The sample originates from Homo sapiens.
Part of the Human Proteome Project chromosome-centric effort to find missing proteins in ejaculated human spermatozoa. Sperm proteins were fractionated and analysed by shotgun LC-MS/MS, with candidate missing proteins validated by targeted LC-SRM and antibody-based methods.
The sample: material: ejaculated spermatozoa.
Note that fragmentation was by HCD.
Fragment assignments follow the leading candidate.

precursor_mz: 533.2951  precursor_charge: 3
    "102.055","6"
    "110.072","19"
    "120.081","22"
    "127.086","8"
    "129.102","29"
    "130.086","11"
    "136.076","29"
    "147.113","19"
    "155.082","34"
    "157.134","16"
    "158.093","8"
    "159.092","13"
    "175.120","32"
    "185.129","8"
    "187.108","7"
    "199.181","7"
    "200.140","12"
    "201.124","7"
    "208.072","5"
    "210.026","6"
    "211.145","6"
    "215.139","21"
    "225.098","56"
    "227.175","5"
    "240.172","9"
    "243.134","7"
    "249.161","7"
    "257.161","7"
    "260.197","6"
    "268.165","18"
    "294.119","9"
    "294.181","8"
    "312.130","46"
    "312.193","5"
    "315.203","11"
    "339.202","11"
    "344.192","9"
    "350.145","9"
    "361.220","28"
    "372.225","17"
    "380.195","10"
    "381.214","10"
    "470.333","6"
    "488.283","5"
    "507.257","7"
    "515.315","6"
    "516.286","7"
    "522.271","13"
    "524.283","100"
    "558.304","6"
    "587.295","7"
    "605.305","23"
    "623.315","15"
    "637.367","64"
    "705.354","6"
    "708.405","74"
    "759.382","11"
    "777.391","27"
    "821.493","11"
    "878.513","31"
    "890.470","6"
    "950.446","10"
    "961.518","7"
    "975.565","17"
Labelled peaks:
- imm H, 110.072
- int. PG-CO, 127.086
- imm Y, 136.076
- int. PG, 155.082
- int. LA-CO, 157.134
- y1-NH3, 158.093
- y1, 175.120
- int. LA, 185.129
- int. SV, 187.108
- int. PL, 211.145
- int. LT, 215.139
- b2, 225.098
- y2-NH3, 257.161
- int. PGL, 268.165
- b3-H2O, 294.119
- int. PLT-H2O, 294.181
- b3, 312.130
- int. PLT, 312.193
- int. PGLA, 339.202
- y3-NH3, 344.192
- y3, 361.220
- b8-H2O(2+), 380.195
- y9(2+), 488.283
- y4-NH3, 507.257
- b5, 522.271
- y4, 524.283
- b6-H2O, 605.305
- b6, 623.315
- y5, 637.367
- y6, 708.405
- b8-H2O, 759.382
- b8, 777.391
- y7, 821.493
- y8, 878.513
- b9, 890.470
- b10, 961.518
- y9, 975.565
Suggested sequence: SHSPLTPGLAIYSVR (near certain, 99%)
Modifications: none
Formula: C72H116N20O21
Theoretical neutral mass: 1596.8624 Da
Precursor mass error: +0.7 ppm
Cleavages seen: 11 of 14
Source protein: Nuclear pore membrane glycoprotein 210-like (NUP210L, Q5VU65)
Location: 1741-1755
Taxon: Homo sapiens
Measured neutral mass: 1596.863 Da